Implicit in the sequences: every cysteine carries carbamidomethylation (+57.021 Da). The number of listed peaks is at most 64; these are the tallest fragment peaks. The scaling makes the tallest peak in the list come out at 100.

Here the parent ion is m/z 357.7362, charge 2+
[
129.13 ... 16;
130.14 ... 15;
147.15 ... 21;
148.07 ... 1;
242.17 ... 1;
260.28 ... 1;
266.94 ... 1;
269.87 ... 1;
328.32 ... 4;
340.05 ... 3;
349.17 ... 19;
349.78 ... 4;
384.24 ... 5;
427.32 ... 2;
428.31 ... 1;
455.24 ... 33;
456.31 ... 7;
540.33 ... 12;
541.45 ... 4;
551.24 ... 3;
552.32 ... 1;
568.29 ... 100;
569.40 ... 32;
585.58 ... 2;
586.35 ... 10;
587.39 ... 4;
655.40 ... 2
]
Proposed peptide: GALGRLK (0.75)
Precursor neutral mass: 713.458 Da
Matched peaks:
568.29,b6+
455.24,b5+
569.40,b6+ 13C
147.15,y1+
129.13,b2+
540.33,a6+
586.35,y5+
587.39,y5+ 13C
551.24,b6-NH3+
552.32,b6-NH3+ 13C

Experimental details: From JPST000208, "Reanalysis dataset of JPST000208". In terms of species, the sample is from Homo sapiens. Sample details: material: cultured cells; health: colorectal cancer; mixed cell lines: SW480 (non-metastatic) and SW620 (metastatic). Digestion of the proteins employed trypsin. The experiment used LTQ Orbitrap Velos as its mass spectrometer. The fragment scans are low resolution (about ±0.5 m/z).